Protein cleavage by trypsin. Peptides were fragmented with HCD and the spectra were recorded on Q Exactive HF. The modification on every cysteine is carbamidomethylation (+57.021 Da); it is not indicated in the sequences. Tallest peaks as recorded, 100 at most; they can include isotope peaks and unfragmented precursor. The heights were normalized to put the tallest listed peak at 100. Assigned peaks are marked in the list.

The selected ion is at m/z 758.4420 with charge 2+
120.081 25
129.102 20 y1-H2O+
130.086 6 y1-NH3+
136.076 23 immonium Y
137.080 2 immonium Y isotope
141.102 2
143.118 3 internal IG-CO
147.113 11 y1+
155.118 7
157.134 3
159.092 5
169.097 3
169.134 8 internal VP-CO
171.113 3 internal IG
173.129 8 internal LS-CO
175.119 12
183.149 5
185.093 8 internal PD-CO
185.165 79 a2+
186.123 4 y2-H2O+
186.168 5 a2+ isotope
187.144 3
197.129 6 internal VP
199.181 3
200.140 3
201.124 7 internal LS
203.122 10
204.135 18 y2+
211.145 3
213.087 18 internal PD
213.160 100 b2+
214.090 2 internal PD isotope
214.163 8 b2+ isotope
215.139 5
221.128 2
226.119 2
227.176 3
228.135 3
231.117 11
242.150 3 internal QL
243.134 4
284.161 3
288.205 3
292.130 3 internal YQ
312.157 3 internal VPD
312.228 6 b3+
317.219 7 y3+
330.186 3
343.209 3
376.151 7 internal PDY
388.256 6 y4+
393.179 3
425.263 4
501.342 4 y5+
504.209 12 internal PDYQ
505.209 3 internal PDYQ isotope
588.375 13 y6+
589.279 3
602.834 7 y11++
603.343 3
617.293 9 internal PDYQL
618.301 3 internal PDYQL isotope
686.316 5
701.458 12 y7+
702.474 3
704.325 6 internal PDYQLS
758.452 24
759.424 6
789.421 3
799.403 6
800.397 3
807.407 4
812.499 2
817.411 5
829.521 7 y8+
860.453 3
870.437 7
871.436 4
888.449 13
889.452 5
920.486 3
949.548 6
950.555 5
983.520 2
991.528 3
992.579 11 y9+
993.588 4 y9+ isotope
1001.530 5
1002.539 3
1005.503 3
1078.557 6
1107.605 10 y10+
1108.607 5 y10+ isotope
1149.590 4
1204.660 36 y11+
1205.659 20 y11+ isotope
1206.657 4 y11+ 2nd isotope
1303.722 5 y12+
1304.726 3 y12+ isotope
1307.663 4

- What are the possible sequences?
  VIVPDYQLSLAIGK
Probability correct: 99%

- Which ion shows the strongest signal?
  Assignment for m/z 213.160: b2+, i.e. the first 2 residues (VI), charge 1+.